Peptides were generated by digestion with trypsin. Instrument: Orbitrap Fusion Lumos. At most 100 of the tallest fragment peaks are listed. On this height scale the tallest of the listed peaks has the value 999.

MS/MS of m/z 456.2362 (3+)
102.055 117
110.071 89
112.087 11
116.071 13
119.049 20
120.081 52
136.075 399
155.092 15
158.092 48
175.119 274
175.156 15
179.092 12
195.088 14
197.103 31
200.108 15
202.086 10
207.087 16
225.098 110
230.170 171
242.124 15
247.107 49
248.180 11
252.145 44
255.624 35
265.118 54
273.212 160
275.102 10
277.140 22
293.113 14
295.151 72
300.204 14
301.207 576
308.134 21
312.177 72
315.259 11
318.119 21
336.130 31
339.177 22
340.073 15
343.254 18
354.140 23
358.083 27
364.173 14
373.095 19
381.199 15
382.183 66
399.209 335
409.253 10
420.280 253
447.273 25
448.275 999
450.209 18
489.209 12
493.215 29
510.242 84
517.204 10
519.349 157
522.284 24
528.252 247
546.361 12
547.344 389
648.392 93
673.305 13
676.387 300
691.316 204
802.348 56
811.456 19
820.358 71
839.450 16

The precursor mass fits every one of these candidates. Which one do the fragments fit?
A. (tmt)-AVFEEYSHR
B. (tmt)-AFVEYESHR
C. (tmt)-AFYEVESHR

Choose B, (tmt)-AFVEYESHR. Series b and y, matched ions: 9 for A, 12 for B and 8 for C.

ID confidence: confident, 99%
Fragment matches: 448.275 [b2], 301.207 [b1], 136.075 [immonium Y], 547.344 [b3], 399.209 [y3], 676.387 [b4], 175.119 [y1], 420.280 [a2], 528.252 [y4], 691.316 [y5], 230.170 [intact tag], 273.212 [a1], 519.349 [a3], 102.055 [immonium E], 225.098 [SH internal], 648.392 [a4], 110.071 [immonium H], 510.242 [y4-18], 295.151 [y2-17], 312.177 [y2], 820.358 [y6], 382.183 [y3-17], 802.348 [y6-18], 265.118 [EY-28 internal], 120.081 [immonium F], 158.092 [y1-17], 255.624 [y4-18^2], 336.130 [ESH-18 internal], 197.103 [SH-28 internal], 354.140 [ESH internal], 811.456 [a5], 207.087 [SH-18 internal], 839.450 [b5], 200.108 [y3^2], 381.199 [y3-18], 293.113 [EY internal], 673.305 [y5-18], 112.087 [immonium R-17], 517.204 [YESH internal], 275.102 [EY-18 internal]